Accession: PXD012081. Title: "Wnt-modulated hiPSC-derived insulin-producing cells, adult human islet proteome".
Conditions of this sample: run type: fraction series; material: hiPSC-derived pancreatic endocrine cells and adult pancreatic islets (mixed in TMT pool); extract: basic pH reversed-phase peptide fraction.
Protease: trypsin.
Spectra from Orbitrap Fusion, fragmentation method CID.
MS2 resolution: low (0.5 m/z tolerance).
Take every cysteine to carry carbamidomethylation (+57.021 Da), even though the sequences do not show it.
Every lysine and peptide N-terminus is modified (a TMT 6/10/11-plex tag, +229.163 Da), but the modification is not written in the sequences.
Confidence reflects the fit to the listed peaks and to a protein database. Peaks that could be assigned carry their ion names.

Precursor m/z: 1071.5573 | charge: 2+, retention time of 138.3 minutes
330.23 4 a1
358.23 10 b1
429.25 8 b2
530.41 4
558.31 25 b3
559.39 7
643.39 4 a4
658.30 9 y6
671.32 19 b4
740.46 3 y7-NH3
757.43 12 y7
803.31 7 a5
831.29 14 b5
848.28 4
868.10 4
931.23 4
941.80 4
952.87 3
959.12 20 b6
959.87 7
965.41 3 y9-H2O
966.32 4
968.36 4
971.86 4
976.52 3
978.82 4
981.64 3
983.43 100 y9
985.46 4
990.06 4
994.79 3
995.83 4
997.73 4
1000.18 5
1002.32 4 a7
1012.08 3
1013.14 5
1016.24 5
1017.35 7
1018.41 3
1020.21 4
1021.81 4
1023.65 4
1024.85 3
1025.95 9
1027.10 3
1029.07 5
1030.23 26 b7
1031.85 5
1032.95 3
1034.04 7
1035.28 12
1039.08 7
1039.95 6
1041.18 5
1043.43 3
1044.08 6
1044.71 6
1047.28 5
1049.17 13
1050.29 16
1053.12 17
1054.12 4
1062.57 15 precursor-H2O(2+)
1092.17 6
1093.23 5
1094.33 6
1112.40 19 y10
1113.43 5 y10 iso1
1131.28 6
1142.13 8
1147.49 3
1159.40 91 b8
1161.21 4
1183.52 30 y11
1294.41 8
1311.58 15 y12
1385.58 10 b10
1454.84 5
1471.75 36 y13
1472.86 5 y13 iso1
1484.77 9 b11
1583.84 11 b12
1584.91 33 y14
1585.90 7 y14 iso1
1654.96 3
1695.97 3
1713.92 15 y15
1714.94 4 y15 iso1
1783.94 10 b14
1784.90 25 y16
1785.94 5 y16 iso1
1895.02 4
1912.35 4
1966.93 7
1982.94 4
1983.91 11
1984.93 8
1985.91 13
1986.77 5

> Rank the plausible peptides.
1. QAELCQAEPEVVAELAR 0.99

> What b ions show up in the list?
b1, b2, b3, b4, b5, b6, b7, b8, b10, b11, b12 and b14.

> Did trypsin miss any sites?
None were missed.

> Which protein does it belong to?
Protein Wnt-6 (WNT6, Q9Y6F9), residues 51 to 67.

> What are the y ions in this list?
y6, y7, y9, y10, y11, y12, y13, y14, y15 and y16.